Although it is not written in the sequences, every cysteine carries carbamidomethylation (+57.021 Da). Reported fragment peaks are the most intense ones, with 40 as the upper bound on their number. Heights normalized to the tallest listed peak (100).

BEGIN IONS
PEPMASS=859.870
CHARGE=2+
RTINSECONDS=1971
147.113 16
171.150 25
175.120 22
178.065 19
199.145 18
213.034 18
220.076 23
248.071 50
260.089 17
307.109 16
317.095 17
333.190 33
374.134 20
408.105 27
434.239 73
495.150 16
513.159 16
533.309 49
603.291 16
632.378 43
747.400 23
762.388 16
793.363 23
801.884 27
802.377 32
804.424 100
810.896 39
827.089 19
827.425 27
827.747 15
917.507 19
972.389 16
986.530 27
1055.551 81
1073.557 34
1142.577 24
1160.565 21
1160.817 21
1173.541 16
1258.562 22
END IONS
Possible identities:
1. SGDNSSSS[+79.9663]LGDVVTGTR, probability 90%
2. SGDNSSS[+79.9663]SLGDVVTGTR, probability 5%
The fragments leave the site open.
Calculated monoisotopic mass: 1717.7156 Da
Share of listed intensity explained: 46%
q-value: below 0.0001
Residues the ladder does not order: S1-D3, S6-S8, G15-T16
Explained peaks for the leading candidate: 175.120 y1, 333.190 y3, 434.239 y4, 533.309 y5, 632.378 y6, 747.400 y7, 804.424 y8, 917.507 y9, 1258.562 y12, 260.089 b3, 374.134 b4, 986.530 y10-H3PO4, 1073.557 y11-H3PO4, 171.150 int VV-CO, 199.145 int VV

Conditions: Origin (species): Mus musculus. The sample: strain: C57; material: sensorimotor cortex homogenate; treatment: alpha-synuclein preformed fibrils; time: 3 months post-injection; extract: phosphopeptide enrichment (PolyMAC). Cleavage enzyme: trypsin. Measured on Orbitrap Fusion Lumos (HCD).